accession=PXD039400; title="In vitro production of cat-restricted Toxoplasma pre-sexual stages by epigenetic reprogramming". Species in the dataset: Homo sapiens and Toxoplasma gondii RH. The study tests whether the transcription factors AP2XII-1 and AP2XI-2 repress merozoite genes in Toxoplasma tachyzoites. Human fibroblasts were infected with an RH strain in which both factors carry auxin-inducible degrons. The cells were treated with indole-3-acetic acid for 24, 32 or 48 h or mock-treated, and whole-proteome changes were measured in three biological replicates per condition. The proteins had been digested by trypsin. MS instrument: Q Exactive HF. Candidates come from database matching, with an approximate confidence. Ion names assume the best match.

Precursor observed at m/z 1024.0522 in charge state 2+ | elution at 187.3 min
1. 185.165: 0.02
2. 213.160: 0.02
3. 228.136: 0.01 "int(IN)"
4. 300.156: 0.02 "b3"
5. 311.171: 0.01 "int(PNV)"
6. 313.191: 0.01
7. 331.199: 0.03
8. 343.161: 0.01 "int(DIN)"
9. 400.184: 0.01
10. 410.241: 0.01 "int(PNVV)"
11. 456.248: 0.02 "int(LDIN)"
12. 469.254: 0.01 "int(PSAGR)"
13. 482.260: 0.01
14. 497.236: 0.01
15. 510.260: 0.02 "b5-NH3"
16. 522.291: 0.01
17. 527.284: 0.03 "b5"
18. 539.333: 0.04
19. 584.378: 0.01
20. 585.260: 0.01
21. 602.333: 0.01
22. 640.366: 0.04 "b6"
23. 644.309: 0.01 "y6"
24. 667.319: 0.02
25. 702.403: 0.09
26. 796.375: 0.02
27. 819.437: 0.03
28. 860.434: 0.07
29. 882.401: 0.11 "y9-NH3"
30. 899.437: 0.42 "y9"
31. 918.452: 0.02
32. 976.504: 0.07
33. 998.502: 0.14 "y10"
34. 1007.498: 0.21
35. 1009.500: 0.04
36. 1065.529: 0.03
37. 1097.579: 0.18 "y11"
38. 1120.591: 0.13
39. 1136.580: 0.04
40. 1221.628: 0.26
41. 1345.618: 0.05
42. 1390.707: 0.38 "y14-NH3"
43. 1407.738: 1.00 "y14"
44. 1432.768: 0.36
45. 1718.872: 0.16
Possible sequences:
  ALDINLPNVVVPSAGRPSNN 90%
Modifications: none
Intensity explained: 58%
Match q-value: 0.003
Protein's organism: Toxoplasma gondii
Peptide ends: one end was not made by the enzyme